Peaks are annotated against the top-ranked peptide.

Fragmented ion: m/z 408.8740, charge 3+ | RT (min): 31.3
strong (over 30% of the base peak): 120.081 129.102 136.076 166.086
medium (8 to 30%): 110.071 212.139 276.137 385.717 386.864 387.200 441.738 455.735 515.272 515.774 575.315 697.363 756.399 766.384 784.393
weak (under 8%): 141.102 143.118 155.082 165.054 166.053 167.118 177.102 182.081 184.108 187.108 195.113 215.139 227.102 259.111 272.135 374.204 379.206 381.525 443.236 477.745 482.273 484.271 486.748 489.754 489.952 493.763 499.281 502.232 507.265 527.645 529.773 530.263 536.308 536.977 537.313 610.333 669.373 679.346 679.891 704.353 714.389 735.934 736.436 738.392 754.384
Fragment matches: 166.09 = y1 +F, 276.14 = b2 +KM(ox), 502.23 = b4 +PE, 379.21 = b6(2+) +VR, 443.24 = b7(2+) +Q, 486.75 = b8(2+) +S, 530.26 = b9(2+) +S, 212.14 = b2-64, 259.11 = b2-17, 477.75 = b8-18(2+), 482.27 = internal PEVR, 610.33 = internal PEVRQ, 697.36 = internal PEVRQS, 120.08 = immonium F
Peptide candidates:
1) KM(ox)PEVRQSSF - 99%
Modified residues: oxidation on M2 | Mass error: +2.7 ppm | Share of listed intensity explained: 35% | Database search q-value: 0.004 | From protein: Transportin-1 (TNPO1, Q92973) | Position in protein: 687-696 | Species: Homo sapiens | Observed mass: 1223.600 Da

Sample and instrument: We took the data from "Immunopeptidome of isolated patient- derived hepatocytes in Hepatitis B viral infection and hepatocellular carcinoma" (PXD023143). This one is from Homo sapiens. The peptides were not produced by a protease digestion step. Acquired on Orbitrap Fusion Lumos with HCD.